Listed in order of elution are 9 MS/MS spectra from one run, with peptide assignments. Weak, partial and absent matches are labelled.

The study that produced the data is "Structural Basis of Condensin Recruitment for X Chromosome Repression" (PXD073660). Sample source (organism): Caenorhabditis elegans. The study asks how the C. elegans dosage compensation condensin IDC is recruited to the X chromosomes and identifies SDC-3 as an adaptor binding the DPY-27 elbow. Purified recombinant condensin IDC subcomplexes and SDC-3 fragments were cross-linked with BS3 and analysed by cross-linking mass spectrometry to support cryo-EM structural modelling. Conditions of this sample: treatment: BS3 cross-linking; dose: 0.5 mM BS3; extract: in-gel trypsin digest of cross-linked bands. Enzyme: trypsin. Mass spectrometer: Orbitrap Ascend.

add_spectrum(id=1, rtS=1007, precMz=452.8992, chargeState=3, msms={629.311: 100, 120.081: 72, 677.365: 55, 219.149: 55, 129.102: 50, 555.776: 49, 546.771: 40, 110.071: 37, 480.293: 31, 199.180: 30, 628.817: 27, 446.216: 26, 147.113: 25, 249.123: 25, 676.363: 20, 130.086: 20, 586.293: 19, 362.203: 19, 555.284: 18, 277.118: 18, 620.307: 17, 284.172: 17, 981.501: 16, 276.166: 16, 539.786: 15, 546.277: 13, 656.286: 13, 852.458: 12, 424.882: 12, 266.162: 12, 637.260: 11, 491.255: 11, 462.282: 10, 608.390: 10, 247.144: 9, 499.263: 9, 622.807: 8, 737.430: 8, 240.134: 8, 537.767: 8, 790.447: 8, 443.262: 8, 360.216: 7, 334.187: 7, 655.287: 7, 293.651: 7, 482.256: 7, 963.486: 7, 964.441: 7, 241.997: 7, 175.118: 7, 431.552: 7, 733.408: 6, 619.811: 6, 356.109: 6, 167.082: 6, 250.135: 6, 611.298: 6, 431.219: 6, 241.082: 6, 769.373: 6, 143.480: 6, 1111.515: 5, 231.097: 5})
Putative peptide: VFEEN[+0.9840]EKPVHK
Posterior probability: 0.99
Close rivals: none
Modifications: deamidation on N5
Calculated mass: 1355.6721 Da
Bond coverage: 9 of 10
From protein: Zinc finger protein sdc-3 (sdc-3, P34706)
Peak identities:
110.071,imm. H
120.081,imm. F
129.102,y1-H2O
130.086,y1-NH3
147.113,y1
219.149,a2
247.144,b2
249.123,FE-CO internal
266.162,y2-H2O
277.118,FE internal
284.172,y2
334.187,PVH internal
360.216,y6-H2O²⁺
462.282,y4-H2O
480.293,y4
491.255,y8²⁺
546.771,y9-H2O²⁺
555.776,y9²⁺
608.390,y5
620.307,y10-H2O²⁺
629.311,y10²⁺
737.430,y6
852.458,y7
963.486,y8-H2O
981.501,y8

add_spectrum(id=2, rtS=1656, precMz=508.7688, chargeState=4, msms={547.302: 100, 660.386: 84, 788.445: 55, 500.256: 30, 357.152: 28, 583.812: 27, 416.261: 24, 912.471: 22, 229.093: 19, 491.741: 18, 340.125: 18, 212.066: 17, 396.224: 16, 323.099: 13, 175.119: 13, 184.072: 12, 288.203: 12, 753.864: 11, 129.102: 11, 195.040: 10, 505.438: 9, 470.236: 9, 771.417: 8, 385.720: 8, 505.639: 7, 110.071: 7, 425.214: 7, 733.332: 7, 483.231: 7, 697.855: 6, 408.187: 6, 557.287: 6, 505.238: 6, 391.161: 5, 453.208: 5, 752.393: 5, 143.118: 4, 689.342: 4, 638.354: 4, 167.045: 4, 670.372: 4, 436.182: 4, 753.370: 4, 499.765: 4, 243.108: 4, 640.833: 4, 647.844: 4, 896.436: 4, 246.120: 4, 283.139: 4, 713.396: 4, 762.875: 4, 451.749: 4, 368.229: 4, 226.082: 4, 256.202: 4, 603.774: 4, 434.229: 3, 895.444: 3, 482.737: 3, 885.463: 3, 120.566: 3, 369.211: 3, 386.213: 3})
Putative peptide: QTAIIE[-18.0106]NNPSHLEQAEKK
Posterior probability: 0.30
Close rivals: none
Peak identities:
110.071,imm. H
129.102,y1-H2O
283.139,b3-H2O
396.224,b4-H2O
583.812,y10²⁺
638.354,b6
640.833,y11²⁺
689.342,y12-NH3²⁺
697.855,y12²⁺
752.393,b7
753.370,y13²⁺

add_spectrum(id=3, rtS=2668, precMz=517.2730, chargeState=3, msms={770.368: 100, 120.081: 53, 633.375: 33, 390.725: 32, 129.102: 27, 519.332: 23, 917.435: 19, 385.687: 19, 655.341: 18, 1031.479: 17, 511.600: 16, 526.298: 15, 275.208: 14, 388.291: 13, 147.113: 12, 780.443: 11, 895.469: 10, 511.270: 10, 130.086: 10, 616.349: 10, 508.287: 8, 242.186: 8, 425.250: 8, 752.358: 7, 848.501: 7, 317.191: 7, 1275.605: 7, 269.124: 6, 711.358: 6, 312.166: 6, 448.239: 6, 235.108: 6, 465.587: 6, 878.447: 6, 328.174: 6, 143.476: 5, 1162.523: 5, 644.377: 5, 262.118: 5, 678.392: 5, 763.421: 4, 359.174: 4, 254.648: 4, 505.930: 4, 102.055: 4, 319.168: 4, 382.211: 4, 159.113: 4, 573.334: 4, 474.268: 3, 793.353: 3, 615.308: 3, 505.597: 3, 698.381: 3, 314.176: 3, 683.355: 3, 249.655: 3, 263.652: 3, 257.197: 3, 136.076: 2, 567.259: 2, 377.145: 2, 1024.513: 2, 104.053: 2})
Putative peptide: [+26.0157]-ERITEDFNMLKK
Posterior probability: 0.90
Close rivals: none
Modifications: an acetaldehyde adduct on the N-terminus
Calculated mass: 1548.7970 Da
Bond coverage: 11 of 11
From protein: Mitotic chromosome and X-chromosome-associated protein mix-1 (mix-1, Q09591)
Peak identities:
102.055,imm. E
104.053,imm. M
120.081,imm. F
129.102,y1-H2O
130.086,y1-NH3
147.113,y1
242.186,LK internal
254.648,b4-H2O²⁺
257.197,y2-H2O
262.118,FN internal
263.652,b4²⁺
275.208,y2
312.166,b2
317.191,y5²⁺
319.168,b5-H2O²⁺
328.174,b5²⁺
359.174,NML internal
377.145,DFN internal
382.211,y6-NH3²⁺
385.687,b6²⁺
388.291,y3
390.725,y6²⁺
425.250,b3
448.239,y7²⁺
465.587,y11³⁺
508.287,b4-H2O
511.270,parent-H2O³⁺
511.600,parent-NH3³⁺
519.332,y4
526.298,b4
616.349,y5-NH3
633.375,y5
655.341,b5
752.358,b6-H2O
763.421,y6-NH3
770.368,b6
780.443,y6
878.447,y7-NH3
895.469,y7
917.435,b7
1024.513,y8
1031.479,b8
1162.523,b9
1275.605,b10

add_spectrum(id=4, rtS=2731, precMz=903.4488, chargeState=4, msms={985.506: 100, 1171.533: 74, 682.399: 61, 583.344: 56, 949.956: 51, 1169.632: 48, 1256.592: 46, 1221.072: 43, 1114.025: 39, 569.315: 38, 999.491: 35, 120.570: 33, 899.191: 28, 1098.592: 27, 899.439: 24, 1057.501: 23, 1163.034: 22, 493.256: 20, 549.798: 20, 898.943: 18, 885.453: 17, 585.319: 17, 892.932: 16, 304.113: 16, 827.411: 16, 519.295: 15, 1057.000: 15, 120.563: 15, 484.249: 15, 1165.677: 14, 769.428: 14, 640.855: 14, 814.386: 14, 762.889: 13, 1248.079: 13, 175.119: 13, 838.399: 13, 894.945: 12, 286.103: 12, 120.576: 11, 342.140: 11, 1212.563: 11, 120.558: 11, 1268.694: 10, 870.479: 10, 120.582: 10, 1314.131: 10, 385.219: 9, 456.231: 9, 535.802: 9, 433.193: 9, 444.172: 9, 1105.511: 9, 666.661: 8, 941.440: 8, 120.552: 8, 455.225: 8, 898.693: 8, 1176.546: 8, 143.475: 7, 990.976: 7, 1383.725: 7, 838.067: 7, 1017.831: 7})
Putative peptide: RNANLISTDIAVDNDVNMEEDDKPGPSRPATVR with an M+1 precursor
Posterior probability: 0.99
Close rivals: none
Modifications: none
Calculated mass: 3608.7489 Da
Bond coverage: 20 of 32
From protein: Condensin complex subunit capg-1 (capg-1, G5EFJ4)
Peak identities:
175.119,y1
286.103,STD-H2O internal
304.113,STD internal
385.219,b7²⁺
444.172,VDND internal
456.231,b4
484.249,b9-H2O²⁺
493.256,b9²⁺
519.295,y10²⁺
549.798,b10²⁺
569.315,b5
583.344,y11²⁺
585.319,b11²⁺
640.855,y12²⁺
666.661,y18³⁺
682.399,b6
762.889,y14²⁺
769.428,b7
814.386,y22³⁺
827.411,y15²⁺
838.067,y23³⁺
838.399,y23³⁺ M+1
870.479,b8
892.932,y16²⁺
898.693,parent-H2O⁴⁺
898.943,parent-NH3⁴⁺
899.191,parent-NH3⁴⁺ M+1
899.439,parent-NH3⁴⁺ M+2
941.440,y17-NH3²⁺
949.956,y17²⁺
985.506,b9
990.976,y18-NH3²⁺
999.491,y18²⁺
1057.000,y19²⁺
1057.501,y19²⁺ M+1
1098.592,b10
1105.511,y20-NH3²⁺
1114.025,y20²⁺
1163.034,y21-NH3²⁺
1165.677,y11
1169.632,b11
1171.533,y21²⁺
1212.563,y22-NH3²⁺
1221.072,y22²⁺
1248.079,y23-NH3²⁺
1256.592,y23²⁺
1268.694,b12
1383.725,b13

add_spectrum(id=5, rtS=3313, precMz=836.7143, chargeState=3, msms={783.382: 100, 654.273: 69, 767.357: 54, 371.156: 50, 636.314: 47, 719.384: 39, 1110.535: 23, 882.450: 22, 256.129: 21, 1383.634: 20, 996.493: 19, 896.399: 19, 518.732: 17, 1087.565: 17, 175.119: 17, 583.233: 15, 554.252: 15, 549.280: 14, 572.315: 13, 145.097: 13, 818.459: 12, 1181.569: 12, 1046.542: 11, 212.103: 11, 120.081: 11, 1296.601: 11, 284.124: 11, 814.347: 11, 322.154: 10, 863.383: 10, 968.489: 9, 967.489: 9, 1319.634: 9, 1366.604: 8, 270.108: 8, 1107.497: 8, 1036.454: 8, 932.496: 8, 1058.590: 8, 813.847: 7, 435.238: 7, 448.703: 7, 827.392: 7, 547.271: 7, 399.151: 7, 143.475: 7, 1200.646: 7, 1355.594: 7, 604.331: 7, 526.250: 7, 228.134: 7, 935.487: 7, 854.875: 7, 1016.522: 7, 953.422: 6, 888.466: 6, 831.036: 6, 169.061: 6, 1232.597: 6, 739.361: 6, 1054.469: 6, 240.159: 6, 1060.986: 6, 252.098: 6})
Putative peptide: [+26.0157]-TQDPDAIEGTASDANNVFSNLM[+15.9949]R
Posterior probability: 0.85
Close rivals: none
Modifications: an acetaldehyde adduct on the N-terminus and oxidation on M22
Calculated mass: 2507.1234 Da
Bond coverage: 20 of 22
From protein: Condensin complex subunit dpy-26 (dpy-26, G5EGE9)
Peak identities:
120.081,imm. F
175.119,y1
228.134,a2
256.129,b2
284.124,PDA internal
322.154,y2
371.156,b3
399.151,DPDA internal
435.238,y3
526.250,PDAIE internal
549.280,y4
572.315,y5-CH4SO
583.233,b5
636.314,y5
654.273,b6
719.384,y6-CH4SO
739.361,a7
767.357,b7
783.382,y6
831.036,parent-NH3³⁺
882.450,y7
896.399,b8
932.496,y8-CH4SO
953.422,b9
996.493,y8
1036.454,b10-H2O
1046.542,y9-CH4SO
1054.469,b10
1060.986,y20-NH3²⁺
1107.497,b11-H2O
1110.535,y9
1181.569,y10
1232.597,y11-CH4SO
1296.601,y11
1319.634,y12-CH4SO
1366.604,y12-NH3
1383.634,y12

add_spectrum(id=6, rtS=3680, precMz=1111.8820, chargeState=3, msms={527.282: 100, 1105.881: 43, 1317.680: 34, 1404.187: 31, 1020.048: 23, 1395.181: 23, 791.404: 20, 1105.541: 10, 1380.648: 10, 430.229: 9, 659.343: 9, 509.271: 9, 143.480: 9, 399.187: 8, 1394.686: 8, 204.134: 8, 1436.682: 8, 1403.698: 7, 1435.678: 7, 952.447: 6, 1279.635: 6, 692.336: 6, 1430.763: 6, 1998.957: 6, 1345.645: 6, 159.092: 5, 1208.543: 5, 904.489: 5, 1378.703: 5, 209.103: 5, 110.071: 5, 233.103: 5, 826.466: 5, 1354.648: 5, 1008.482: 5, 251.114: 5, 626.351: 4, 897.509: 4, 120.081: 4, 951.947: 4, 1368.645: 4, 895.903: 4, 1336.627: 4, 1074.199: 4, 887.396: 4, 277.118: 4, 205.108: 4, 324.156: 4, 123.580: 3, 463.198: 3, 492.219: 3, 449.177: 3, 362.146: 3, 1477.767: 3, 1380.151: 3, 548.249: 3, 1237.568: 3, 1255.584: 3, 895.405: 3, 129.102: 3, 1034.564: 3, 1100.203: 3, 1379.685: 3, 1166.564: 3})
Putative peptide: unassigned

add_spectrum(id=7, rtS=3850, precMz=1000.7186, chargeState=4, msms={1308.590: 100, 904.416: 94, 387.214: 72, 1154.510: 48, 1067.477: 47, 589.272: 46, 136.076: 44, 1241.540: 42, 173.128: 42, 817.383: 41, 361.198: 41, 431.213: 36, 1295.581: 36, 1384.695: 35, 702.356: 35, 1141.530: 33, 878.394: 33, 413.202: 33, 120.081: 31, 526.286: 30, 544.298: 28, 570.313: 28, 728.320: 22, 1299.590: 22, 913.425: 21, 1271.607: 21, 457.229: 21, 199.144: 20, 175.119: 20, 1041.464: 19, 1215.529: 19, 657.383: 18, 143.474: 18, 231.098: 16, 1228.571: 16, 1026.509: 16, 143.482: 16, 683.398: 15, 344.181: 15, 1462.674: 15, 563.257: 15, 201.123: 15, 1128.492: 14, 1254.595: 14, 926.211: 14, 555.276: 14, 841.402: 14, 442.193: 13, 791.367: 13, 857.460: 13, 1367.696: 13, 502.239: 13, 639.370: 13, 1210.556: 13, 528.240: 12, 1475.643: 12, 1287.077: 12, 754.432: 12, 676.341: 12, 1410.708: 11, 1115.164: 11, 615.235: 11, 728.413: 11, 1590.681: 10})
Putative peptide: unknown

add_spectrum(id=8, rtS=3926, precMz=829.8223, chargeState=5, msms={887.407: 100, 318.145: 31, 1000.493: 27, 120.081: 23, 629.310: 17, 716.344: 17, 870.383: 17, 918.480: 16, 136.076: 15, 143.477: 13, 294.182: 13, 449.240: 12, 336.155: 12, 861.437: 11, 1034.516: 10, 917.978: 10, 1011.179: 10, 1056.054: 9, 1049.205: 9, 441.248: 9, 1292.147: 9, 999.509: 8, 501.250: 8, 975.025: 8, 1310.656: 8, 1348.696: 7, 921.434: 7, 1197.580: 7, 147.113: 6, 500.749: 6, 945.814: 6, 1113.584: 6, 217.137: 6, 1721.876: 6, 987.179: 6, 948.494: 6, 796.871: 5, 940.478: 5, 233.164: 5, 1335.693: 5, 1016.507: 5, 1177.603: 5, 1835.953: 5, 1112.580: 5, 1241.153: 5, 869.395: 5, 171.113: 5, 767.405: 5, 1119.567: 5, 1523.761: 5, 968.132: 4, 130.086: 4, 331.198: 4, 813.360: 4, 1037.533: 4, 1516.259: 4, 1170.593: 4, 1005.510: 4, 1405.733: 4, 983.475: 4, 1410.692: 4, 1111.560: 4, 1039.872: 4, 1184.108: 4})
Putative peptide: STFLSEQQLYLPTLGIENKPHVAFEMGLLGNSGMFFK with an M+1 precursor
Posterior probability: 0.55
Close rivals: STFLSEQQLYLPTLGIEN[+0.9840]KPHVAFEMGLLGNSGMFFK - 0.35
Deamidation and a 13C precursor both add about 1 Da.
From protein: Condensin complex subunit dpy-26 (dpy-26, G5EGE9)
Peak identities (first sequence):
120.081,imm. F
130.086,y1-NH3
136.076,imm. Y
147.113,y1
171.113,LG internal
294.182,y2
318.145,b3-H2O
336.155,b3
441.248,y3
449.240,b4
500.749,y9²⁺
501.250,y9²⁺ M+1
629.310,y5
716.344,y6
813.360,y7-NH3
869.395,y8-H2O
870.383,y8-NH3
887.407,y8
921.434,b8
948.494,b25³⁺
1000.493,y9
1011.179,b27³⁺
1016.507,b9-H2O
1034.516,b9
1037.533,y28³⁺
1113.584,y10
1170.593,y11
1197.580,b10
1310.656,b11
1348.696,b24-H2O²⁺
1516.259,b27²⁺

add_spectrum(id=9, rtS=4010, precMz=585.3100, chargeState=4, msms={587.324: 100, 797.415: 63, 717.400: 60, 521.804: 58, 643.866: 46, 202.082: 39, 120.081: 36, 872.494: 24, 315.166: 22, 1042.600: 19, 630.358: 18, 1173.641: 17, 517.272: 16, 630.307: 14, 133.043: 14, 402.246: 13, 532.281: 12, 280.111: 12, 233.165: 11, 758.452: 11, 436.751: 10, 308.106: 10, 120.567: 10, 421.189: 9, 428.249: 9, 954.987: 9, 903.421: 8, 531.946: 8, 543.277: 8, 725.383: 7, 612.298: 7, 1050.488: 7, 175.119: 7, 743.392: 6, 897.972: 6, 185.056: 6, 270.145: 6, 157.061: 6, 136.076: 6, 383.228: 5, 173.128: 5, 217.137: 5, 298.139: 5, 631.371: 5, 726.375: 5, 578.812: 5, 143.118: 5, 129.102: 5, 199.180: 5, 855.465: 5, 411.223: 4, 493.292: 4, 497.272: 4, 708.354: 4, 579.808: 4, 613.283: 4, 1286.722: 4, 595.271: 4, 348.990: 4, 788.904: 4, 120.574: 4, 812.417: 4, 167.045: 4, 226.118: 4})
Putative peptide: SNILDSIC[+57.0215]FIMGINKLDNIR with an M+2 precursor
Posterior probability: 0.99
Close rivals: none
Modifications: carbamidomethylation on C8
Calculated mass: 2335.2028 Da
Bond coverage: 17 of 19
From protein: Mitotic chromosome and X-chromosome-associated protein mix-1 (mix-1, Q09591)
Peak identities:
120.081,imm. F
133.043,imm. C(cam)
175.119,y1
185.056,b2-NH3
202.082,b2
280.111,C[+57.0215]F-CO internal
298.139,b3-NH3
308.106,C[+57.0215]F internal
315.166,b3
402.246,y3
411.223,b4-NH3
421.189,IC[+57.0215]F internal
428.249,b4
436.751,y7²⁺
493.292,y8²⁺
517.272,y4
521.804,y9²⁺
531.946,y13³⁺
532.281,y13³⁺ M+1
543.277,b5
578.812,y10-NH3²⁺
587.324,y10²⁺
612.298,b6-H2O
613.283,b6-NH3
630.307,b6
630.358,y5
643.866,y11²⁺
717.400,y12²⁺
725.383,b7-H2O
743.392,b7
758.452,y6
788.904,y13-NH3²⁺
797.415,y13²⁺
855.465,y7-NH3
872.494,y7
903.421,b8
954.987,y16²⁺
1042.600,y9
1050.488,b9
1173.641,y10
1286.722,y11